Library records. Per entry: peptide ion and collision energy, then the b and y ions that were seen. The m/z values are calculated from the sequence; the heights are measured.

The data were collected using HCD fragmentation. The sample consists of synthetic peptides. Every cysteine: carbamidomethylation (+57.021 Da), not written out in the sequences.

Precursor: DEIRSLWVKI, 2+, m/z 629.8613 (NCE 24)
BEGIN PEAKS
1127.621 : 3 b9
999.526 : 100 b8
900.457 : 27 b7
745.461 : 1 y6
714.378 : 9 b6
572.348 : 15 y9(2+)
564.314 : 6 b9(2+)
545.345 : 2 y4
514.262 : 2 b4
507.827 : 16 y8(2+)
500.267 : 4 b8(2+)
450.732 : 5 b7(2+)
359.265 : 8 y3
260.197 : 43 y2
245.077 : 2 b2
132.102 : 3 y1
END PEAKS

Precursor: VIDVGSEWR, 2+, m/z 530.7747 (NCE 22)
BEGIN PEAKS
961.474 : 5 y8
886.430 : 1 b8
848.390 : 100 y7
733.363 : 17 y6
700.351 : 1 b7
634.294 : 42 y5
577.273 : 7 y4
571.309 : 1 b6
490.241 : 2 y3
484.277 : 2 b5
481.241 : 5 y8(2+)
427.255 : 9 b4
424.698 : 1 y7(2+)
367.185 : 1 y6(2+)
361.198 : 3 y2
328.187 : 27 b3
213.160 : 45 b2
175.119 : 1 y1
END PEAKS

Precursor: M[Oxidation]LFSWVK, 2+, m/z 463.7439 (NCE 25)
BEGIN PEAKS
779.445 : 19 y6
681.307 : 2 b5
666.361 : 100 y5
519.293 : 34 y4
495.227 : 1 b4
408.195 : 9 b3
333.684 : 4 y5(2+)
261.127 : 25 b2
246.181 : 11 y2
147.113 : 19 y1
END PEAKS

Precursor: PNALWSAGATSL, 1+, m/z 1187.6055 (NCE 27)
BEGIN PEAKS
1056.511 : 28 b11
969.479 : 50 b10
905.473 : 8 y9
868.431 : 72 b9
797.394 : 33 b8
792.389 : 54 y8
740.373 : 58 b7
669.336 : 60 b6
606.309 : 27 y7
582.303 : 100 b5
519.277 : 10 y6
396.224 : 99 b4
320.182 : 7 y3
283.140 : 62 b3
212.103 : 14 b2
END PEAKS

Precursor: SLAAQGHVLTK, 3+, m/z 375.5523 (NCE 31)
BEGIN PEAKS
853.489 : 10 y8
782.452 : 28 y7
654.393 : 100 y6
597.372 : 21 y5
462.767 : 51 y9(2+)
460.313 : 26 y4
427.248 : 65 y8(2+)
391.730 : 26 y7(2+)
361.245 : 37 y3
327.700 : 11 y6(2+)
299.190 : 7 y5(2+)
272.160 : 6 b3
248.160 : 48 y2
201.123 : 70 b2
147.113 : 58 y1
END PEAKS

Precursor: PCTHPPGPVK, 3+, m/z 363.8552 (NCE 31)
BEGIN PEAKS
747.324 : 29 b7
731.420 : 3 y7
594.361 : 63 y6
593.250 : 6 b5
497.308 : 88 y5
496.753 : 16 y9(2+)
496.197 : 49 b4
472.226 : 4 b9(2+)
422.692 : 9 b8(2+)
416.737 : 2 y8(2+)
400.255 : 26 y4
374.166 : 100 b7(2+)
366.214 : 7 y7(2+)
359.138 : 25 b3
345.655 : 2 b6(2+)
343.234 : 15 y3
297.684 : 60 y6(2+)
297.129 : 8 b5(2+)
258.091 : 26 b2
249.158 : 13 y5(2+)
248.602 : 12 b4(2+)
246.181 : 5 y2
147.113 : 50 y1
END PEAKS

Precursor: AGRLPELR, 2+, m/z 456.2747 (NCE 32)
BEGIN PEAKS
737.430 : 17 b7
627.382 : 29 y5
624.346 : 91 b6
514.298 : 41 y4
420.756 : 3 y7(2+)
417.246 : 4 y3
398.251 : 8 b4
312.677 : 3 b6(2+)
288.203 : 100 y2
285.167 : 20 b3
248.156 : 3 b5(2+)
175.119 : 65 y1
129.066 : 7 b2
END PEAKS

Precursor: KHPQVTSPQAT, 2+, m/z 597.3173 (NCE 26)
BEGIN PEAKS
1074.569 : 3 b10
1003.532 : 26 b9
928.473 : 25 y9
875.473 : 2 b8
831.421 : 1 y8
778.421 : 27 b7
703.362 : 3 y7
691.389 : 12 b6
604.294 : 4 y6
590.341 : 14 b5
537.788 : 100 b10(2+)
503.246 : 8 y5
502.270 : 70 b9(2+)
491.272 : 7 b4
438.240 : 7 b8(2+)
416.214 : 28 y4
389.714 : 3 b7(2+)
363.214 : 1 b3
319.161 : 2 y3
266.161 : 31 b2
191.103 : 15 y2
120.066 : 5 y1
END PEAKS